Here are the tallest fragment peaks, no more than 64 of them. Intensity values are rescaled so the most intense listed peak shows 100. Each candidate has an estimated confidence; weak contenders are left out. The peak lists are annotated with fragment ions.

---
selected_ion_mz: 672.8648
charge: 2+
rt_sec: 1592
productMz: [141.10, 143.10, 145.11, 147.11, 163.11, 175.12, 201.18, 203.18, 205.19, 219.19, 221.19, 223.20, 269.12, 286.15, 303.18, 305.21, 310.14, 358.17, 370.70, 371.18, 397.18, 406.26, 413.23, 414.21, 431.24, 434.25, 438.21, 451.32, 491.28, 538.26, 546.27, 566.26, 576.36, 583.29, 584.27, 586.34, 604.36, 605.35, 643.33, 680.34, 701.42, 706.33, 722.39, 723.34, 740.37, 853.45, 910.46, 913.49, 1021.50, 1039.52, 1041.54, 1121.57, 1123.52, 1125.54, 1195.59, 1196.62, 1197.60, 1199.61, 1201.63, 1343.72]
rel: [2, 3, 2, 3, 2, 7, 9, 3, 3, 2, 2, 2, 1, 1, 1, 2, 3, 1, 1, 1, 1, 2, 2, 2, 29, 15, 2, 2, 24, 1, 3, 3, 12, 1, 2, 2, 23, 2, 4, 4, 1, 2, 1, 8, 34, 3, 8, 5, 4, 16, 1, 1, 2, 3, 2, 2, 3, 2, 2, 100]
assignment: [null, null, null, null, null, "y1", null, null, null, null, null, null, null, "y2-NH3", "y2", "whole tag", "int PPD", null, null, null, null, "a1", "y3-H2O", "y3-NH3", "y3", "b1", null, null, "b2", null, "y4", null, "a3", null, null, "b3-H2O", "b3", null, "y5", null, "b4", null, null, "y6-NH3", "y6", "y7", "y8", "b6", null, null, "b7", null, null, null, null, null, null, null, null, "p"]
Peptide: [iTRAQ8plex]-EGIPPDQQR via the M+1 peak
Conf.: highly likely
Modifications: an iTRAQ 8-plex tag on the N-terminus | Explained intensity: 75% | Observed mass: 1343.715 Da (M+1 peak)

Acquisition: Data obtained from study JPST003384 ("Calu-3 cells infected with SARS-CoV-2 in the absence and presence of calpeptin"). Material from Homo sapiens was analysed. The sample: strain: Calu-3; material: cells. The proteins underwent trypsin digestion. Measurements were performed with TripleTOF 5600 as the instrument.